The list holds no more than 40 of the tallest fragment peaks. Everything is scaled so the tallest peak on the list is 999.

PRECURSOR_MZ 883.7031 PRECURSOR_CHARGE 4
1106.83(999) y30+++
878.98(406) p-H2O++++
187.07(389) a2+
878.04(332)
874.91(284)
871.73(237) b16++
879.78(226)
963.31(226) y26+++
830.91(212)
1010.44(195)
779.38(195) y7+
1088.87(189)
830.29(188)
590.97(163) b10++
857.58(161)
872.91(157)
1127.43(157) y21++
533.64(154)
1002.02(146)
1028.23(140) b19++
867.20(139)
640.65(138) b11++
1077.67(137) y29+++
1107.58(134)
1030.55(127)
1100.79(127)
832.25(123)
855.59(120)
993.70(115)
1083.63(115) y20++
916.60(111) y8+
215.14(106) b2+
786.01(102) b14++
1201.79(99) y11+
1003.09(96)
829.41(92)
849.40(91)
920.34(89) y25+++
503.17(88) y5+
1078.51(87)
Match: TISDLDEHRLVSFGGNEPSYLLATHYLASIGR (confidence 0.99)
Modified residues: none; Chemical formula: C157H243N43O50; Precursor mass error: +1.1 ppm; Intensity explained: 53%; Backbone bonds with an ion: 14 of 31; Protein match: LysR family transcriptional regulator (BK022_18770, A0A1S1NXM7); Precursor neutral mass: 3530.783 Da

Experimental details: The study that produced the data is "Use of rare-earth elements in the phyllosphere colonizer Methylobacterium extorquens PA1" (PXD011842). The sample was obtained from Methylorubrum extorquens PA1. Cells lysed in 8 M urea by sonication, reduced with TCEP, alkylated with iodoacetamide, trypsin-digested, C18-desalted; nanoLC on a 50 cm EASY-Spray C18 column, Orbitrap Fusion DDA top-speed with HCD and ion-trap MS2. Recorded for this sample: strain: PA1; material: bacterial cells; setting: in planta (Arabidopsis thaliana phyllosphere). The digest was prepared with trypsin. Mass spectrometer: Orbitrap Fusion. Fragmentation method: HCD. The fragment scans are low resolution (about ±0.5 m/z).